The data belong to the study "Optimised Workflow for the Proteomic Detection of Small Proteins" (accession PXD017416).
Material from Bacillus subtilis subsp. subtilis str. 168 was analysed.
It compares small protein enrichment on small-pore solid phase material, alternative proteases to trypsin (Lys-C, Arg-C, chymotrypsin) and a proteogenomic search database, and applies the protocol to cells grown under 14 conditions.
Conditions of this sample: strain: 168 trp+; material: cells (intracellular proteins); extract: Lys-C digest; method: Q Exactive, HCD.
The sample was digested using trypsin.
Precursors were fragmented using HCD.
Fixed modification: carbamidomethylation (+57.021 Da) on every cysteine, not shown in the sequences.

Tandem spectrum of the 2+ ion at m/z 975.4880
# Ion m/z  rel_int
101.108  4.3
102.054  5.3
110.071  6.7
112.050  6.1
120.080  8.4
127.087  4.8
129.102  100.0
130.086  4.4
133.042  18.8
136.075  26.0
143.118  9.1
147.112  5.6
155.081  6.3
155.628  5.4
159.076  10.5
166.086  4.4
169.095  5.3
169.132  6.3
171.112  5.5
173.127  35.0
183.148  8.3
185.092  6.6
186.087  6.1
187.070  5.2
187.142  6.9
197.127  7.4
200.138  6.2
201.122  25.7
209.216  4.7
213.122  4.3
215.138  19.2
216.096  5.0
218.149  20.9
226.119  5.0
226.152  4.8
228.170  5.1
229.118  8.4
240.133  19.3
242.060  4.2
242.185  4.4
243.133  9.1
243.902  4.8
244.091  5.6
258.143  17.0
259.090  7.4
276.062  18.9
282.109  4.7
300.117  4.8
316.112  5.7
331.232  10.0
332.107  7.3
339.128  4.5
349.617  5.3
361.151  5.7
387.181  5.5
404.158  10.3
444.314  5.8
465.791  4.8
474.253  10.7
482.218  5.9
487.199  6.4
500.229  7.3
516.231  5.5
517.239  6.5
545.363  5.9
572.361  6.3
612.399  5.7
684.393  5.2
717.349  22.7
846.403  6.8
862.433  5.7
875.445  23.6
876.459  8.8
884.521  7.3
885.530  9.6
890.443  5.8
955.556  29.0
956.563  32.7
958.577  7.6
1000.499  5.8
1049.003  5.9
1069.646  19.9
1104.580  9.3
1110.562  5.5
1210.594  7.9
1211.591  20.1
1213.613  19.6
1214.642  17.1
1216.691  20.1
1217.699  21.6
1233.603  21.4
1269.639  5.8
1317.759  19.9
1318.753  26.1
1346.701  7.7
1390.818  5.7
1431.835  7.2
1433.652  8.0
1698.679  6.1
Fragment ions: 147.112 y1 +K, 218.149 y2 +A, 331.232 y3 +I, 444.314 y4 +L, 545.363 y5 +T, 890.443 y8 +DDD, 1104.580 y10 +TI, 1233.603 y11 +E, 1346.701 y12 +I, 201.122 b2 +SI, 361.151 b3 +C, 717.349 b6 +DKI, 846.403 b7 +E, 129.102 y1-H2O, 130.086 y1-NH3, 200.138 y2-H2O, 173.127 a2, 332.107 internal DDT, 404.158 internal CDK, 517.239 internal ICDK, 101.108 K immonium, 102.054 E immonium, 133.042 C(cam) immonium
What it could be:
#1 SICDKIETIDDDTLIAK - high
Modified residues: only the fixed ones; Elemental formula: C82H140N20O32S; Monoisotopic mass: 1948.9663 Da; Mass error: -2.5 ppm; Share of listed intensity explained: 33%; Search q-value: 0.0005; Species: Bacillus subtilis; Peptide ends: one end was not made by the enzyme